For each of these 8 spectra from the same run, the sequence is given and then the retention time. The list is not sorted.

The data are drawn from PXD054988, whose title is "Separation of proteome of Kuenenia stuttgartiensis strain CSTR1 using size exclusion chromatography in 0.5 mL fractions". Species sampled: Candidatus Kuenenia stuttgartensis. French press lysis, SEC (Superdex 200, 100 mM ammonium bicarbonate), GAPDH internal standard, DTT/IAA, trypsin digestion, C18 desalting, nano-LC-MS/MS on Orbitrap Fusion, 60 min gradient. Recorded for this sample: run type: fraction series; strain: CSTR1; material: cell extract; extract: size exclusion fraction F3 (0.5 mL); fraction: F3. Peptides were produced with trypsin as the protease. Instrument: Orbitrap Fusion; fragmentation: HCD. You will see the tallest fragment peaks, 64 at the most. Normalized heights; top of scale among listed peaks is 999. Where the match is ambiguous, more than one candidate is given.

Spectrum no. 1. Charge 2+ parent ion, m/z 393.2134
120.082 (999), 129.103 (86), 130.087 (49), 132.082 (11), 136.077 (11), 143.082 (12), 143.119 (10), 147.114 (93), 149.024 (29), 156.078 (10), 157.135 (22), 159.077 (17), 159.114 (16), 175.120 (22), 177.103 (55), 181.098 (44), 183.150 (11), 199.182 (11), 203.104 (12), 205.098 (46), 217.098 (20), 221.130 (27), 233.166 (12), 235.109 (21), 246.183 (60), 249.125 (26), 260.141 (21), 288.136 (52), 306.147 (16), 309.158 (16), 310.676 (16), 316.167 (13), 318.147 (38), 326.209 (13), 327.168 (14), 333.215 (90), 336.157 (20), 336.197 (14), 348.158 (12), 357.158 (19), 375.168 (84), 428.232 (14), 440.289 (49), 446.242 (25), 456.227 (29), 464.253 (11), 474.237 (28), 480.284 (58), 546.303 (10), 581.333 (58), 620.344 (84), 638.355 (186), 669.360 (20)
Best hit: FGTFSVK - near certain, 99%
Fragment ions:
120.08  imm F
129.10  y1-18
130.09  y1-17
147.11  y1
159.08  internal GT
177.10  a2
205.10  b2
217.10  internal FS-18
221.13  internal TF-28
235.11  internal FS
246.18  y2
249.13  internal TF
288.14  b3-18
306.15  b3
310.68  y6-18^2
318.15  internal TFS-18
333.22  y3
336.16  internal TFS
480.28  y4
581.33  y5
620.34  y6-18
638.36  y6
RT: 20.3 min

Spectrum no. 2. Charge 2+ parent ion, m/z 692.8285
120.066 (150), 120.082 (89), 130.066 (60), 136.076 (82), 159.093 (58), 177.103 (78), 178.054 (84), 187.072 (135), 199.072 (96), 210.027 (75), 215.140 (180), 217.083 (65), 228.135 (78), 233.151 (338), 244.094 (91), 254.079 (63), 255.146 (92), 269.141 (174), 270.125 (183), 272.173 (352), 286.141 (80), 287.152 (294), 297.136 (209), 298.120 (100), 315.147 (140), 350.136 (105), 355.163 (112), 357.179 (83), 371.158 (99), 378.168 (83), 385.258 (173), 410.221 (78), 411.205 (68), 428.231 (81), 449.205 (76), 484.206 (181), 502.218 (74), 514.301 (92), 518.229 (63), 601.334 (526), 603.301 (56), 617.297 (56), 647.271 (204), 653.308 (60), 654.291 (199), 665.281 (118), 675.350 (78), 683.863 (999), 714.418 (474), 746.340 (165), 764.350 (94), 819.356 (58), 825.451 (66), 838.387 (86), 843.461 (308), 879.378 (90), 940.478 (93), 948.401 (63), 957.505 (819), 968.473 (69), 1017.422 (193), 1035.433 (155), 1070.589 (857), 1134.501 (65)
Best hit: ESVGEYVDSSVLT - near certain, 99%
Fragment ions:
120.07  y1
136.08  imm Y
199.07  b2-18
215.14  y2-18
217.08  b2
233.15  y2
286.14  internal VGE
350.14  internal GEY
355.16  b4-18
378.17  internal YVD
449.21  internal VGEY
484.21  b5-18
502.22  b5
603.30  y6-18
647.27  b6-18
665.28  b6
746.34  b7-18
764.35  b7
879.38  b8
948.40  b9-18
1035.43  b10-18
1134.50  b11-18
RT: 28.7 min

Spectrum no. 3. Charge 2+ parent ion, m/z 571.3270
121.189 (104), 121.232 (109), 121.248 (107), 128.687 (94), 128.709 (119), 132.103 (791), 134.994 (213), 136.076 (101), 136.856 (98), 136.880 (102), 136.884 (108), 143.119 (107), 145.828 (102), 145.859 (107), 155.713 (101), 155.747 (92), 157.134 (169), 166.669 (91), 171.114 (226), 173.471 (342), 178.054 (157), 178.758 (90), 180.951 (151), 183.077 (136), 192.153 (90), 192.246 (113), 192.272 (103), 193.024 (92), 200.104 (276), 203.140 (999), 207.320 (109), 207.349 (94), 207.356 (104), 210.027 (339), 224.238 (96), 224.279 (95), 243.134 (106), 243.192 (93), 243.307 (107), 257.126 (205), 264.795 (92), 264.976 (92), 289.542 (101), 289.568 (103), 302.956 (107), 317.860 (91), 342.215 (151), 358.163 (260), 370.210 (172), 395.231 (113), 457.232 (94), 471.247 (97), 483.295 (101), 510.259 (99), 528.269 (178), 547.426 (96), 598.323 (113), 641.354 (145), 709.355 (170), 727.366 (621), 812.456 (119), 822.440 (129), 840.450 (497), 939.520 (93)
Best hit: AQGILDEIVAL - near certain, 99%
Fragment ions:
132.10  y1
143.12  internal GI-28
171.11  internal GI
183.08  b2-17
200.10  b2
203.14  y2
243.13  internal EI
257.13  b3
342.22  a4
358.16  internal LDE
370.21  b4
457.23  internal DEIV
471.25  internal ILDE
483.30  b5
598.32  b6
641.35  y6-18
709.36  b7-18
727.37  b7
812.46  a8
822.44  b8-18
840.45  b8
939.52  b9
RT: 37.3 min

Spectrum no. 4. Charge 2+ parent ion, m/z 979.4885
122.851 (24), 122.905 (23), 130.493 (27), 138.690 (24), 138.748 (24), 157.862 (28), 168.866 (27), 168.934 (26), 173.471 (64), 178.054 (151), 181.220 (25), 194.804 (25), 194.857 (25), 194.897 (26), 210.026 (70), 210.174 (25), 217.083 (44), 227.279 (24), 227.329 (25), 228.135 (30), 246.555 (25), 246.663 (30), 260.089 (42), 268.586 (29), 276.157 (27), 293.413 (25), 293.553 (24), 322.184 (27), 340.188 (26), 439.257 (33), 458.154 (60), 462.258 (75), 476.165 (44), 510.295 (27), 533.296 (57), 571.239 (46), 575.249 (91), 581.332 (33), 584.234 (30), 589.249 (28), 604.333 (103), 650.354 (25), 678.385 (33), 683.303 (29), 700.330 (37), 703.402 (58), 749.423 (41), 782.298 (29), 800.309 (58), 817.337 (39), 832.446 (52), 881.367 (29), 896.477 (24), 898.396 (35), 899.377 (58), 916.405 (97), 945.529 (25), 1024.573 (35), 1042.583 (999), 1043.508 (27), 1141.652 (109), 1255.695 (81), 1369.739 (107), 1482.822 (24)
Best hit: SESGDLNNVPIEVAASVEK - near certain, 99%
Fragment ions:
217.08  b2
228.14  internal LN
260.09  internal SGD
276.16  y2
340.19  internal PIE
439.26  internal VPIE
458.15  b5-18
462.26  y4
476.17  b5
510.30  internal PIEVA
533.30  y5
571.24  b6-18
581.33  internal PIEVAA
589.25  b6
604.33  y6
703.40  y7
800.31  b8-17
817.34  b8
832.45  y8
898.40  b9-18
899.38  b9-17
916.41  b9
945.53  y9
1024.57  y10-18
1042.58  y10
1141.65  y11
1255.70  y12
1369.74  y13
1482.82  y14
RT: 27.0 min

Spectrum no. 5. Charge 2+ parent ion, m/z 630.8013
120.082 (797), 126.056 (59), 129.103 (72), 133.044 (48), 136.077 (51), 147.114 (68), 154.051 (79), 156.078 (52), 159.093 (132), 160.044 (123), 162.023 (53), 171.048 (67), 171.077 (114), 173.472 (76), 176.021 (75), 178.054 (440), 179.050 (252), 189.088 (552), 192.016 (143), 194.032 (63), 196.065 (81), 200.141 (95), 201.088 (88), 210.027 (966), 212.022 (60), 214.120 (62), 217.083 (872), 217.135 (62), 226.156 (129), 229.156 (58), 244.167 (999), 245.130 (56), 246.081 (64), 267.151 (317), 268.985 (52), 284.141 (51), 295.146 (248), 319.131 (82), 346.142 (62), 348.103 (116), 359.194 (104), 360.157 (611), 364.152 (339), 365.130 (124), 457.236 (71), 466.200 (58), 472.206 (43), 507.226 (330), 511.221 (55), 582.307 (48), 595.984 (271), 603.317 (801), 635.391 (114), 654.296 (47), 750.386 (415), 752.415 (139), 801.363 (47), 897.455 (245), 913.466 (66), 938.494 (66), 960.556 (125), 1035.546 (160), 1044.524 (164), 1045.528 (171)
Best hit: SEFFFPFDPK - near certain, 99%
Fragment ions:
120.08  imm F
129.10  y1-18
147.11  y1
189.09  a2
217.08  b2
217.14  internal FP-28
226.16  y2-18
244.17  y2
245.13  internal FP
267.15  internal FF-28
295.15  internal FF
346.14  b3-18
359.19  y3
360.16  internal PFD
364.15  b3
507.23  internal FPFD
511.22  b4
603.32  y5
750.39  y6
897.46  y7
1044.52  y8
1045.53  y8 13C
RT: 32.1 min

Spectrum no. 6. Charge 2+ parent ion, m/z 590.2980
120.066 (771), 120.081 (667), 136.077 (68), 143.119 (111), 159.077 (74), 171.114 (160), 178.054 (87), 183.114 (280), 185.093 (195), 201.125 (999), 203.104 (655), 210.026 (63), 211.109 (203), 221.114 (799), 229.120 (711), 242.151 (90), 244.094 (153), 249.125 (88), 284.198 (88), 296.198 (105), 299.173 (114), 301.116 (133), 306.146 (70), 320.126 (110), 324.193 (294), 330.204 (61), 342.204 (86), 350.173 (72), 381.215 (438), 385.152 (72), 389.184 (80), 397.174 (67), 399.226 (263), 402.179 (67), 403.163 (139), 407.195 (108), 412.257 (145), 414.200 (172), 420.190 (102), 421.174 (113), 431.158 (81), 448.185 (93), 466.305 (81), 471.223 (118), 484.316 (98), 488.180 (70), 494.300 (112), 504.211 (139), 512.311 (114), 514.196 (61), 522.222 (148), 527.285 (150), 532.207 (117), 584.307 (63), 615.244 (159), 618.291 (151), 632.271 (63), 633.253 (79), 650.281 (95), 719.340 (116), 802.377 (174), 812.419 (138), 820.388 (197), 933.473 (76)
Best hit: EVIGLQDGFTT - near certain, 99%
Fragment ions:
120.07  y1
120.08  imm F
143.12  internal IG-28
171.11  internal IG
201.13  a2
203.10  y2-18
211.11  b2-18
221.11  y2
229.12  b2
242.15  internal LQ
244.09  internal QD
249.13  internal FT
284.20  internal IGL
299.17  internal GLQ
301.12  internal QDG
306.15  internal GFT
320.13  internal DGF
324.19  b3-18
342.20  b3
350.17  y3-18
381.22  b4-18
399.23  b4
407.20  y4-18
412.26  internal IGLQ
414.20  internal GLQD
421.17  internal DGFT
448.19  internal QDGF
484.32  a5
494.30  b5-18
512.31  b5
522.22  y5-18
650.28  y6-18
812.42  b8
820.39  y8-18
933.47  y9-18
RT: 29.1 min

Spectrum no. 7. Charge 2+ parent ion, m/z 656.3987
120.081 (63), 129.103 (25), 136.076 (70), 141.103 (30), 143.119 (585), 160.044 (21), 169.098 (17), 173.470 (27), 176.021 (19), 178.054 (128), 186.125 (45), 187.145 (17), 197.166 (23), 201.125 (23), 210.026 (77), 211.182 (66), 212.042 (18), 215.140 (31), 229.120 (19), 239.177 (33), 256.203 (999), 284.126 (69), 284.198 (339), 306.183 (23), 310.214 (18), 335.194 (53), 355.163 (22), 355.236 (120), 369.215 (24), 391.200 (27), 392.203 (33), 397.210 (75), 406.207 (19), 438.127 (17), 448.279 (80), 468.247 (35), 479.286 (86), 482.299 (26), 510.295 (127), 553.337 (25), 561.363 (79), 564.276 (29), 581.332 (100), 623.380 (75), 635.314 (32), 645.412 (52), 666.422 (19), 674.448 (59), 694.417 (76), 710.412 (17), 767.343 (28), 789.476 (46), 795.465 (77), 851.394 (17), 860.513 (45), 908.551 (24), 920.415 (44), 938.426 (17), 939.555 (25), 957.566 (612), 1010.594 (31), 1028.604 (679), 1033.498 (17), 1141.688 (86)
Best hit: [Carbamidomethyl]-LIAPADILISTK - very likely, 85%
Fragment ions:
129.10  y1-18
141.10  internal AP-28
143.12  a1
169.10  internal AP
201.13  internal IS
229.12  internal DI
256.20  a2
284.13  internal PAD
284.20  b2
335.19  y3
355.16  internal APAD
355.24  b3
397.21  internal PADI
448.28  y4
479.29  y9^2
510.30  internal PADIL
561.36  y5
623.38  internal PADILI
674.45  y6
789.48  y7
860.51  y8
939.56  y9-18
957.57  y9
1010.59  y10-18
1028.60  y10
1141.69  y11
RT: 29.1 min

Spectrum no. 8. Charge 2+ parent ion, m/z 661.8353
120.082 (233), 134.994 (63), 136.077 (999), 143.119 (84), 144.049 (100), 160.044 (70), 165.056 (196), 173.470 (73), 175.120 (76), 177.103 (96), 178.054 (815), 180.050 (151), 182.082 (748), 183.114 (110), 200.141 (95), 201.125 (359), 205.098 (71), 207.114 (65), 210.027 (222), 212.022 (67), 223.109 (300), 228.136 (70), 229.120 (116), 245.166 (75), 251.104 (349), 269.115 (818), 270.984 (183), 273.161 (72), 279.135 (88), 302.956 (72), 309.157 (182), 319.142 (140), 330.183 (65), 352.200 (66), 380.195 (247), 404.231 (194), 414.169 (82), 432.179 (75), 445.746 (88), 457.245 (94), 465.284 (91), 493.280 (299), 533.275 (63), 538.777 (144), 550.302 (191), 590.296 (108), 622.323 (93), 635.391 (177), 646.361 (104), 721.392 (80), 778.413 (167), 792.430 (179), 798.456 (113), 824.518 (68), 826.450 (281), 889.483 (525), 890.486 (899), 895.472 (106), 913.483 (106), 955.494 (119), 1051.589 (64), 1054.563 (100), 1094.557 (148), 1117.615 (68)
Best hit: EVPPNALGLYSY - near certain, 99%
Fragment ions:
136.08  imm Y
182.08  y1
201.13  a2
229.12  b2
251.10  y2-18
269.12  y2
309.16  internal PPN
380.20  internal PPNA
414.17  y3-18
432.18  y3
493.28  internal PPNAL
550.30  internal PPNALG
590.30  b6-18
721.39  b7
778.41  b8
1054.56  b10
1094.56  y10
RT: 30.6 min